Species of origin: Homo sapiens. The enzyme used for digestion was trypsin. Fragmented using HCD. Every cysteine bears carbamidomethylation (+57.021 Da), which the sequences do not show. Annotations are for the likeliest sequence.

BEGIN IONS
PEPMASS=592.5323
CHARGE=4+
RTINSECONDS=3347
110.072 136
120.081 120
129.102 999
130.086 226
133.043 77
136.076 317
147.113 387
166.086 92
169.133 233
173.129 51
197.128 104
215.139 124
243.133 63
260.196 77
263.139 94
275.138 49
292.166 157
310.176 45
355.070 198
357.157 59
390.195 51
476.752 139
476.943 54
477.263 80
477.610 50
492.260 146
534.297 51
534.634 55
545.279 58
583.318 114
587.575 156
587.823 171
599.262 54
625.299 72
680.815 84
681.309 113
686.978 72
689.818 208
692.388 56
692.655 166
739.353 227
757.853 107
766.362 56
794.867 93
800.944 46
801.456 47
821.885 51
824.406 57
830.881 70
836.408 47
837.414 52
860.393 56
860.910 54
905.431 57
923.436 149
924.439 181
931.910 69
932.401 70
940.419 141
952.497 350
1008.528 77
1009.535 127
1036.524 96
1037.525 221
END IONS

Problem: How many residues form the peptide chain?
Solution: Its length is 18 residues.

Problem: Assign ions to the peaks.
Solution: 147.113: y1 +K, 692.388: y5, 952.497: y7 +PY, 476.752: y7 2+, 545.279: y8 2+ +H, 625.299: y9 2+ +C, 689.818: y10 2+ +E, 739.353: y11 2+ +V, 940.419: y14 2+ +CNQ, 692.655: y16 3+ +PV, 292.166: b2 +YK, 129.102: y1-H2O, 130.086: y1-NH3, 680.815: y10-H2O 2+, 681.309: y10-NH3 2+, 794.867: y12-NH3 2+, 931.910: y14-NH3 2+, 275.138: b2-NH3, 357.157: internal-PVC, 599.262: internal-PVCNQ, 110.072: immonium H, 120.081: immonium F, 133.043: immonium C(cam), 136.076: immonium Y

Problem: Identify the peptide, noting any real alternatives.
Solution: YKPVCNQVECHPYFNQRK
Match confidence: firm, 99%
Next best: nothing close

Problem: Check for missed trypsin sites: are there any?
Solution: 1 in total, after R17.

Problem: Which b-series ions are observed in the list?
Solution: b2.

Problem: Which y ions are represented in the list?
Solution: y1, y5, y7, y8, y9, y10, y11, y14 and y16.

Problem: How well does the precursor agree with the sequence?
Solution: Calculated m/z: 592.5335; error: -2.0 ppm.